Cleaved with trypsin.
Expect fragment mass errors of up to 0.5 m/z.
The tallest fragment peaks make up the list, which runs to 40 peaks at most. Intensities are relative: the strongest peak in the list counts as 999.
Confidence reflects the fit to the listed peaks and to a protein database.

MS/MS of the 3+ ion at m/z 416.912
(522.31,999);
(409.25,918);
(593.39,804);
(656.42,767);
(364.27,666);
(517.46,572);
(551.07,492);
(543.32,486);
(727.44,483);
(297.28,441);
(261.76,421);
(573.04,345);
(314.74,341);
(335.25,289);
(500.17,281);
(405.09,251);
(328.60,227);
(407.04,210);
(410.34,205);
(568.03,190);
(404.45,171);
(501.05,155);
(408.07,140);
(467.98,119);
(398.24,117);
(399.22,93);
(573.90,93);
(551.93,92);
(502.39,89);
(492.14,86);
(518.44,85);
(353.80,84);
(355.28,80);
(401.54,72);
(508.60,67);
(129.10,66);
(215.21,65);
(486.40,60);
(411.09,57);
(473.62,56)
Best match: KVLSDIAIFDK (confident)
Molecular formula: C58H97N13O17; Explained intensity: 60%; Bonds covered: 4 of 10; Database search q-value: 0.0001; Observed mass: 1247.714 Da; Order not fixed by the main ion series: K1-D5, F9-K11
Identified fragments: y3 409.25, y4 522.31, y4^2+ 261.76, y5 593.39, y5^2+ 297.28, y6^2+ 353.80, b5 543.32, b6 656.42, b6^2+ 328.60, b7 727.44, b7^2+ 364.27, y1-H2O 129.10, y9-H2O^2+ 502.39, b7-H2O^2+ 355.28, y3 iso1 410.34